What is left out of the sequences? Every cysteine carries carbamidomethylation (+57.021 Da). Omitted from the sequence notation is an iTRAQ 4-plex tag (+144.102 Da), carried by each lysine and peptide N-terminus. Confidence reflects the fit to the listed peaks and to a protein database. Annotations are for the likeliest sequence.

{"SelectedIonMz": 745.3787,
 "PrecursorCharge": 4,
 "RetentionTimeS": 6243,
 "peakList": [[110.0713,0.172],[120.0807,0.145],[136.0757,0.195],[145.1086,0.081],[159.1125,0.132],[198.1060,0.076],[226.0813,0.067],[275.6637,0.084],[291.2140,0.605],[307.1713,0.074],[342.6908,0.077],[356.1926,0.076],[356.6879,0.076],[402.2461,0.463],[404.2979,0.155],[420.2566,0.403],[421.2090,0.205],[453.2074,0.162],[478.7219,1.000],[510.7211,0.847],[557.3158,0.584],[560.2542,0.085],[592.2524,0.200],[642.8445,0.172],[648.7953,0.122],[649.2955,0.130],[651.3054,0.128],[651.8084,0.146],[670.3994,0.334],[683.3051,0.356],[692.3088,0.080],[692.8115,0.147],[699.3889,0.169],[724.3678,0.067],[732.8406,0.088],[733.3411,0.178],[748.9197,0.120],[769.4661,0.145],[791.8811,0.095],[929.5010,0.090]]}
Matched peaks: 291.2140 [y1 +K] | 420.2566 [y2 +E] | 557.3158 [y3 +H] | 670.3994 [y4 +L] | 769.4661 [y5 +V] | 929.5010 [y6 +C] | 642.8445 [y9²⁺ +NQL] | 699.3889 [y10²⁺ +L] | 748.9197 [y11²⁺ +V] | 453.2074 [b6²⁺] | 510.7211 [b7²⁺ +D] | 592.2524 [b8²⁺ +Y] | 648.7953 [b9²⁺ +L] | 692.3088 [b10²⁺ +S] | 402.2461 [y2-H2O] | 683.3051 [b10-H2O²⁺] | 732.8406 [b11-H2O²⁺] | 356.1926 [internal LNQ] | 110.0713 [imm(H)] | 136.0757 [imm(Y)] | 145.1086 [whole tag] | 649.2955 [b9²⁺ 13C]
Assignment: RM[Oxidation]PCAEDYLSVVLNQLCVLHEK
Match confidence: almost certain, 99%
Modifications: oxidation on M2 | Chemical formula: C123[13C]6H212N34[15N]2O38S3 | Calculated monoisotopic mass: 2977.5067 Da | Error: -7.1 ppm | Bond coverage: 14 of 21 | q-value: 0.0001 | Protein match: Albumin (ALB, P02768) | Protein positions: 469-490

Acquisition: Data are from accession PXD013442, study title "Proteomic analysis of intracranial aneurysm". The material is from Homo sapiens. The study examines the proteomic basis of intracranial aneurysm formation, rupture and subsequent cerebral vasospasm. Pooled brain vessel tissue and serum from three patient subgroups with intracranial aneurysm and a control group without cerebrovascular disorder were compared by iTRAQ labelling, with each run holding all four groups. Recorded for this sample: material: brain vessel tissue; groups in itraq mix: control and three intracranial aneurysm subgroups (pooled). Protease: trypsin. The mass spectrometer used was LTQ Orbitrap, with HCD as the fragmentation method.